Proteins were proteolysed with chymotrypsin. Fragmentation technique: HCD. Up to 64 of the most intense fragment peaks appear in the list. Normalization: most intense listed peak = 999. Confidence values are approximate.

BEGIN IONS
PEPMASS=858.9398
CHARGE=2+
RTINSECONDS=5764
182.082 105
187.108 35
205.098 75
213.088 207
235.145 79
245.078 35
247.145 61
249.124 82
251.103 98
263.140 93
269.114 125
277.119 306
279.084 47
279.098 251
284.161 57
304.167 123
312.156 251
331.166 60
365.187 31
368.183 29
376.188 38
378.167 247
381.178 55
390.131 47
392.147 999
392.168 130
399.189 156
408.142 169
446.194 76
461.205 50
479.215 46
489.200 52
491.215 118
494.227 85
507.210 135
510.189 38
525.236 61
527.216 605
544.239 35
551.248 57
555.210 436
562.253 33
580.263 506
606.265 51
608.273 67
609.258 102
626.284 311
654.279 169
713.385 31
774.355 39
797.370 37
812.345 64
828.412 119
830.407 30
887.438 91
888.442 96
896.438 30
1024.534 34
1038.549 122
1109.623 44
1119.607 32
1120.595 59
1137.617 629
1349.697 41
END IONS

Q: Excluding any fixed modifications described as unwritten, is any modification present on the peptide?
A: No.

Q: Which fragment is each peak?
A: 182.082 = y1 +Y; 269.114 = y2 +S; 368.183 = y3 +V; 580.263 = y5 +PD; 713.385 = b6; 828.412 = b7 +D; 1038.549 = b9 +PL; 1137.617 = b10 +V; 1349.697 = b12 +PD; 251.103 = y2-H2O; 562.253 = y5-H2O; 1119.607 = b10-H2O; 1120.595 = b10-NH3; 1109.623 = a10; 312.156 = int VPD; 399.189 = int PDVS

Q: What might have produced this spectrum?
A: IKVENEDPLVPDVSY
ID confidence: very high

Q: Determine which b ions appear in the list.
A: b6, b7, b9, b10 and b12.

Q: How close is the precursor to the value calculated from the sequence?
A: The theoretical value, m/z 858.9382, yields a relative error of +1.9 ppm.

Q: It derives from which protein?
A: Cadherin-13 (CDH13, P55290), residues 442 to 456.

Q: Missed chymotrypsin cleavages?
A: 1; cleavage was missed after L9.